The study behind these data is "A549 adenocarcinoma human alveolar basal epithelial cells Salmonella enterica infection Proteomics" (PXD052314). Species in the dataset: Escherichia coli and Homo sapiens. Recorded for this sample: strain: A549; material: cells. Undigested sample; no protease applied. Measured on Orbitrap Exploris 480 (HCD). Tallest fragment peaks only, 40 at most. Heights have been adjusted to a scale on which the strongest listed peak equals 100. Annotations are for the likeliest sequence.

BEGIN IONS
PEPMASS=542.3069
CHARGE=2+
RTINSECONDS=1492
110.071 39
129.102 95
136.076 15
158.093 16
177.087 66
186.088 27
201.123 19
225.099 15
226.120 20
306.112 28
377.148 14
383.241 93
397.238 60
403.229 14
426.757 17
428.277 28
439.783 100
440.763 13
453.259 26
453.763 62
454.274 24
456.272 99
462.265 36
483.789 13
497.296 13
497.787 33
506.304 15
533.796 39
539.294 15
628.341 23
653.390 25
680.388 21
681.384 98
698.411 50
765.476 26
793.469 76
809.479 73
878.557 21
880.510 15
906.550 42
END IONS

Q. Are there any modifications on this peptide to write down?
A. None to report.

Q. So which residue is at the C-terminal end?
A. Alanine (A).

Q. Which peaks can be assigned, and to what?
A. 403.229 = y4 | 628.341 = y6 +PQ | 456.272 = b3 +RWL | 681.384 = b5 +PQ | 809.479 = b6 +K | 462.265 = b7²⁺ +N | 497.787 = b8²⁺ +A | 453.259 = b7-H2O²⁺ | 428.277 = a3 | 653.390 = a5 | 533.796 = precursor-NH3²⁺ | 539.294 = int. PQKNA

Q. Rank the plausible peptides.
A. RWLPQKNAA, 99%

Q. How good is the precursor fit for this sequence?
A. The mass error is +0.7 ppm, as the calculated m/z is 542.3065.

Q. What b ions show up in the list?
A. b3, b5, b6, b7 and b8.

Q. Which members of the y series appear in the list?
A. y4 and y6.